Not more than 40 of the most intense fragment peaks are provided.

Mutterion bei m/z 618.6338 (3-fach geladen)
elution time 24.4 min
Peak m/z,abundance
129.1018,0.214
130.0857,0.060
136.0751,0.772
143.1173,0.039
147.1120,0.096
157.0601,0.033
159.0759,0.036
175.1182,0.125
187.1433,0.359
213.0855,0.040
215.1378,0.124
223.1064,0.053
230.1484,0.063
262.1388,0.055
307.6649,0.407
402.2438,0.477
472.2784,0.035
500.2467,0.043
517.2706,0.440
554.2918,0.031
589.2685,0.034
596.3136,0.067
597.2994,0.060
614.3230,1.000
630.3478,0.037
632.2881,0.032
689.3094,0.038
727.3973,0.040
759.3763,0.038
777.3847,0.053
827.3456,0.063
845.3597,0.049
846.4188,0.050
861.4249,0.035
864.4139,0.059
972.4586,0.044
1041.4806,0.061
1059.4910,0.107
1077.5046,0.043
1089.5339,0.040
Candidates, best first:
1. TLTKGETDGSSYPN[Deamidated]GGLR, secure, 98%
Elemental formula: C77H124N22O31; Calculated mass: 1852.8803 Da; Error: -0.4 ppm; Explained intensity: 79%; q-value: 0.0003; Organism: Phaeodactylum tricornutum; Measured neutral mass: 1852.880 Da; Residues whose order the peaks leave open: T1-L2, T3-E6, T7-D8, G9-S10, G15-L17
Fragment annotation: 614.32 -> y6 | 136.08 -> imm Y | 402.24 -> y4 | 517.27 -> y5 | 307.66 -> y6++ | 187.14 -> a2 | 175.12 -> y1 | 215.14 -> b2 | 1059.49 -> b11-H2O | 230.15 -> internal-TK | 597.30 -> y6-NH3 | 864.41 -> y8 | 777.38 -> y7 | 846.42 -> b8 | 972.46 -> b10-H2O | 500.25 -> y5-NH3 | 1077.50 -> b11 | 213.09 -> internal-PN[Deamidated] | 630.35 -> b6

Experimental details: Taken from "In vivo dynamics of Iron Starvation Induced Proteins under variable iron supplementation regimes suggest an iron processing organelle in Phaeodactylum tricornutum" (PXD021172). Organism(s): Phaeodactylum tricornutum. Sample conditions: material: cells. Cleaved with trypsin. Analysis was carried out on Q Exactive Plus.